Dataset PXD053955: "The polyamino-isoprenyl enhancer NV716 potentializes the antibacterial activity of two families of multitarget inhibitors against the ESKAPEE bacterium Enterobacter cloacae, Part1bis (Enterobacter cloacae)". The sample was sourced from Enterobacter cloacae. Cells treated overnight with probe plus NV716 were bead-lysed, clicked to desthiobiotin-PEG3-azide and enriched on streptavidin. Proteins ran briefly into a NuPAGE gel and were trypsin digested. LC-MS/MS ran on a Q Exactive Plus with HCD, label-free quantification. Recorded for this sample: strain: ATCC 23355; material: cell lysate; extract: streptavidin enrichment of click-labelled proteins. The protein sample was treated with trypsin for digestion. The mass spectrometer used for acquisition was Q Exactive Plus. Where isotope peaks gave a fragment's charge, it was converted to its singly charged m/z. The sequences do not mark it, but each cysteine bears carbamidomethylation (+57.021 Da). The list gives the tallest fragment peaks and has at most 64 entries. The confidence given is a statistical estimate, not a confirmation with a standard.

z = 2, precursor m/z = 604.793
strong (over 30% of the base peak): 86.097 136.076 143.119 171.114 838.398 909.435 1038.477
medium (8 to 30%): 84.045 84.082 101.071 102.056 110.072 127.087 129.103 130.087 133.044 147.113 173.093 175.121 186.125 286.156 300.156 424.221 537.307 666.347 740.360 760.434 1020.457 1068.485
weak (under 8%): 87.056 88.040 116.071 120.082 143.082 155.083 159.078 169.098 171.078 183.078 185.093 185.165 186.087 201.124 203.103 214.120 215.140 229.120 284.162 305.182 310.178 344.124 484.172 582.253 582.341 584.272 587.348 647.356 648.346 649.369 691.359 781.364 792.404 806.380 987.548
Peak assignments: 147.113 -> y1 +K | 310.178 -> y2 +Y | 424.221 -> y3 +N | 537.307 -> y4 +L | 666.347 -> y5 +E | 838.398 -> y7 +GD | 909.435 -> y8 +A | 1038.477 -> y9 +E | 171.114 -> b2 +AV | 300.156 -> b3 +E | 129.103 -> y1-18 | 130.087 -> y1-17 | 143.119 -> a2 | 201.124 -> int VE-28 | 229.120 -> int VE | 84.045 -> E-18 immonium | 84.082 -> K-17 immonium | 86.097 -> L/I immonium | 87.056 -> N immonium | 88.040 -> D immonium | 102.056 -> E immonium | 136.076 -> Y immonium
Candidates:
1. AVEAGDELNYK [99%]
PTMs: none; Calculated mass: 1207.5721 Da; Explained intensity: 64%; Bonds covered: 8 of 10; From protein: Glucans biosynthesis protein D (mdoD, A0A7H8UH90); Location: 399-409; Protein's organism: Enterobacter cloacae; Neutral mass: 1207.571 Da; Stretches of unproven order: A1-V2, G5-D6